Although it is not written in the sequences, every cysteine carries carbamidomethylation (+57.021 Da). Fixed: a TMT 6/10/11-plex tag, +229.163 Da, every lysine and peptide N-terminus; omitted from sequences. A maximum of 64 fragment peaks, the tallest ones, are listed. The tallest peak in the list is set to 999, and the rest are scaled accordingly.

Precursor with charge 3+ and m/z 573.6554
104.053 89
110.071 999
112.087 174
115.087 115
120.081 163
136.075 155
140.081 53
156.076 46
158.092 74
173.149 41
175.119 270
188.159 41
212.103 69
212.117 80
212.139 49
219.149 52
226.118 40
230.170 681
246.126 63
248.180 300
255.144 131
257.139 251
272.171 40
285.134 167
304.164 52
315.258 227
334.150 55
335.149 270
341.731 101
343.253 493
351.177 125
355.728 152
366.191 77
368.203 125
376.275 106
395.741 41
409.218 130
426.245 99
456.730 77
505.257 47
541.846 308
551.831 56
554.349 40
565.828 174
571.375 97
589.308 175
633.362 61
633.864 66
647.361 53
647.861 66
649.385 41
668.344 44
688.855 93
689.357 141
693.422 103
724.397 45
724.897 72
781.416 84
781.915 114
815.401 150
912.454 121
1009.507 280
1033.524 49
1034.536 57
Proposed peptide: IPNRPPPEYPGPR
Confidence: 99%
Mass error: -1.3 ppm
Explained intensity: 50%
Bond coverage: 9 of 12
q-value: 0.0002
Order taken from the database: P2-N3, P7-E8, P10-G11
Marked peaks:
- 112.087: imm. R-NH3
- 136.075: imm. Y
- 158.092: y1-NH3
- 175.119: y1
- 230.170: cleaved tag
- 255.144: y2-NH3
- 272.171: y2
- 315.258: a1
- 343.253: b1
- 355.728: b4(2+)
- 368.203: internal PNR
- 395.741: b5-NH3(2+)
- 409.218: y4-NH3
- 426.245: y4
- 456.730: y8(2+)
- 505.257: y9(2+)
- 554.349: b3
- 565.828: b8(2+)
- 589.308: y5
- 647.361: b9(2+)
- 647.861: b9(2+) M+1
- 688.855: y12(2+)
- 689.357: y12(2+) M+1
- 693.422: b4-NH3
- 724.397: b11(2+)
- 724.897: b11(2+) M+1
- 815.401: y7
- 912.454: y8
- 1009.507: y9

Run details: Organism of origin: Mus musculus. Experimental condition: material: primary lung fibroblasts; tmt channels: control, hypoosmotic, hyperosmotic, low temperature, high temperature (duplicates) mixed in one run. The digestion used trypsin. The instrument in this experiment was Q Exactive; ions were fragmented by HCD.